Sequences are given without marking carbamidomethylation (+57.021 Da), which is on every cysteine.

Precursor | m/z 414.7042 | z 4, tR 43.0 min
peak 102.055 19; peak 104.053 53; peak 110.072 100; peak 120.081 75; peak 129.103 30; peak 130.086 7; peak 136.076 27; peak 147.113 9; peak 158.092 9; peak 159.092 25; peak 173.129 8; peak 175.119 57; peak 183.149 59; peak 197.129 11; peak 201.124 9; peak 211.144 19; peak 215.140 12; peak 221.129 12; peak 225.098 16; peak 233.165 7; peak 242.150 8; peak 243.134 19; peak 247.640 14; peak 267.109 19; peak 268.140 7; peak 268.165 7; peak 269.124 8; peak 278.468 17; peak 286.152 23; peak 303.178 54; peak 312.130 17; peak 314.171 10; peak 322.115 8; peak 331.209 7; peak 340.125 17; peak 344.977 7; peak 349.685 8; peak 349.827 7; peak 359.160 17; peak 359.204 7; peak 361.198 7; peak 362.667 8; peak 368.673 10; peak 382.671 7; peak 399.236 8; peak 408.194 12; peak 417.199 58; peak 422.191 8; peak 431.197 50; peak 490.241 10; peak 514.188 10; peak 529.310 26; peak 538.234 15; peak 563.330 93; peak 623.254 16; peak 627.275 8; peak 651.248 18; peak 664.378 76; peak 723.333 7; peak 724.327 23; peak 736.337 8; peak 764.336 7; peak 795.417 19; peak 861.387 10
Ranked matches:
#1 PLSSHSDHMTFLQR 99%
Molecular formula: C71H110N22O22S
Error: -0.5 ppm
Backbone bonds with an ion: 7 of 13
Protein match: UDP-glucuronosyltransferase 1A1 (UGT1A1, P22309)
Location: 196-209
Neutral mass: 1654.788 Da
Residues the ladder does not order: P1-L2, S3-D7, F11-L12
Peak identities:
peak 102.055 19 "none"; peak 104.053 53 "immonium M"; peak 110.072 100 "immonium H"; peak 120.081 75 "immonium F"; peak 129.103 30 "none"; peak 130.086 7 "none"; peak 136.076 27 "none"; peak 147.113 9 "none"; peak 158.092 9 "y1-NH3"; peak 159.092 25 "none"; peak 173.129 8 "int(LS-CO)"; peak 175.119 57 "y1"; peak 183.149 59 "a2"; peak 197.129 11 "none"; peak 201.124 9 "int(LS)"; peak 211.144 19 "b2"; peak 215.140 12 "none"; peak 221.129 12 "none"; peak 225.098 16 "int(SH)"; peak 233.165 7 "none"; peak 242.150 8 "int(LQ)"; peak 243.134 19 "none"; peak 247.640 14 "none"; peak 267.109 19 "none"; peak 268.140 7 "none"; peak 268.165 7 "none"; peak 269.124 8 "none"; peak 278.468 17 "none"; peak 286.152 23 "y2-NH3"; peak 303.178 54 "y2"; peak 312.130 17 "int(SSH)"; peak 314.171 10 "none"; peak 322.115 8 "int(HSD-H2O)"; peak 331.209 7 "none"; peak 340.125 17 "int(HSD)"; peak 344.977 7 "none"; peak 349.685 8 "none"; peak 349.827 7 "none"; peak 359.160 17 "none"; peak 359.204 7 "none"; peak 361.198 7 "none"; peak 362.667 8 "b7(2+)"; peak 368.673 10 "none"; peak 382.671 7 "none"; peak 399.236 8 "y3-NH3"; peak 408.194 12 "none"; peak 417.199 58 "none"; peak 422.191 8 "b8-H2O(2+)"; peak 431.197 50 "b8(2+)"; peak 490.241 10 "none"; peak 514.188 10 "none"; peak 529.310 26 "none"; peak 538.234 15 "b10-H2O(2+)"; peak 563.330 93 "y4"; peak 623.254 16 "none"; peak 627.275 8 "none"; peak 651.248 18 "none"; peak 664.378 76 "y5"; peak 723.333 7 "y12(2+)"; peak 724.327 23 "b7"; peak 736.337 8 "none"; peak 764.336 7 "none"; peak 795.417 19 "y6"; peak 861.387 10 "b8"

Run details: The material is from Homo sapiens. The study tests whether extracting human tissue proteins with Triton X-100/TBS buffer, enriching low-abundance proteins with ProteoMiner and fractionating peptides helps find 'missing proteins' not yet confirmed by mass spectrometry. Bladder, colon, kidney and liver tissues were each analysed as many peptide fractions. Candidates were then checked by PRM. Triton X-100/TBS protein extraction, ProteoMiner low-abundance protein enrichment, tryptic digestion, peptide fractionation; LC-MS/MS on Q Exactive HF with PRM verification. Sample conditions: material: bladder tissue; method: LC-MS/MS, Q Exactive HF. Proteins were proteolysed with trypsin. Fragmented by HCD.